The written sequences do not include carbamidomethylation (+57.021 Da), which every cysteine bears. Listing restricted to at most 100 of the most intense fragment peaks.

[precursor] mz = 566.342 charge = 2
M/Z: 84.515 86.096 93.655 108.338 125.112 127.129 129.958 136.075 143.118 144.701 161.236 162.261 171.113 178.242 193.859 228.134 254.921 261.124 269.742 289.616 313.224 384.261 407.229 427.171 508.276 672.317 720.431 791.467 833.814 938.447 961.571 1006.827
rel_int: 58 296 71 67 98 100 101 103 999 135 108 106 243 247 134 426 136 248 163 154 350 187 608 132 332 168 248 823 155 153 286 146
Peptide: GLGIALVTP[Oxidation]FK, 0.75
Observed mass: 1130.669 Da
What each peak is: 86.096: immonium L/I; 143.118: a2+; 171.113: b2+; 228.134: b3+; 261.124: internal-P[Oxidation]F; 407.229: y3+; 508.276: y4+; 720.431: y6+; 791.467: y7+; 961.571: y9+

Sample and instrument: The analysed material came from Prevotella intermedia ATCC 25611 = DSM 20706. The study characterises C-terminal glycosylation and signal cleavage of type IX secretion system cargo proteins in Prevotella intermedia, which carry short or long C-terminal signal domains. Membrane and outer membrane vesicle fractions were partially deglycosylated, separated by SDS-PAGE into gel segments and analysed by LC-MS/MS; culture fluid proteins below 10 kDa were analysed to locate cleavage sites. Sample conditions: strain: ATCC 25611; medium: brain-heart infusion and tryptic soy broth with hemin, vitamin K and cysteine; time: 24 h growth. Digestion enzyme: trypsin. Instrument used: Orbitrap Fusion Lumos.